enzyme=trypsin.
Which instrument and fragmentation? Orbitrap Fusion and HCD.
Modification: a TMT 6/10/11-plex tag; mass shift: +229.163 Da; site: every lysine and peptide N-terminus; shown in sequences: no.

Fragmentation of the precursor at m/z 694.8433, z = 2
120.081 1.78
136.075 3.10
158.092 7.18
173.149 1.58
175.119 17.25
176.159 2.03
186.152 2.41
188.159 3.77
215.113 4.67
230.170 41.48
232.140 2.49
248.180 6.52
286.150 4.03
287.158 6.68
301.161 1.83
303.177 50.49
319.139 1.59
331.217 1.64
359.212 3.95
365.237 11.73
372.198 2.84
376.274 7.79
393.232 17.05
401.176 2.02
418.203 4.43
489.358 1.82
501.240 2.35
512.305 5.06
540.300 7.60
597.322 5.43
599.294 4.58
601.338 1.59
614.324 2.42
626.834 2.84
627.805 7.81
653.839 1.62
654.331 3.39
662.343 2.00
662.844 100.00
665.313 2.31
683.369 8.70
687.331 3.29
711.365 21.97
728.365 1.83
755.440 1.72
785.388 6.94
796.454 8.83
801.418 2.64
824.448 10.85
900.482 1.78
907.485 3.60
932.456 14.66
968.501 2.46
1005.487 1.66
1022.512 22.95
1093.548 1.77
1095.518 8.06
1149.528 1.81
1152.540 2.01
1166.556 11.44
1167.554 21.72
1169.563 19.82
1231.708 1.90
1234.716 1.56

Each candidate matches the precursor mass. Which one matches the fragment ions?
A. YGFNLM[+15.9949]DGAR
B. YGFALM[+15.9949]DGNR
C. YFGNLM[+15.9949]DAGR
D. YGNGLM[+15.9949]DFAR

Chosen: C (YFGNLM[+15.9949]DAGR). Totals of matched b and y ions: 7 for A, 3 for B, 9 for C and 2 for D.

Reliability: confident
Peak annotations:
662.844	prec-CH4SO++
303.177	y3
230.170	tag ion
1022.512	b7-CH4SO
711.365	b4
175.119	y1
393.232	b1
932.456	y9-CH4SO
365.237	a1
824.448	b5
796.454	a5
683.369	a4
540.300	b2
158.092	y1-NH3
785.388	y8-CH4SO
597.322	b3
512.305	a2
215.113	y2-NH3
418.203	y4
286.150	y3-NH3
907.485	b6-CH4SO
136.075	immonium Y
232.140	y2
614.324	y6-CH4SO
501.240	y5-CH4SO
401.176	y4-NH3
728.365	y7-CH4SO
120.081	immonium F
1093.548	b8-CH4SO
319.139	int FGN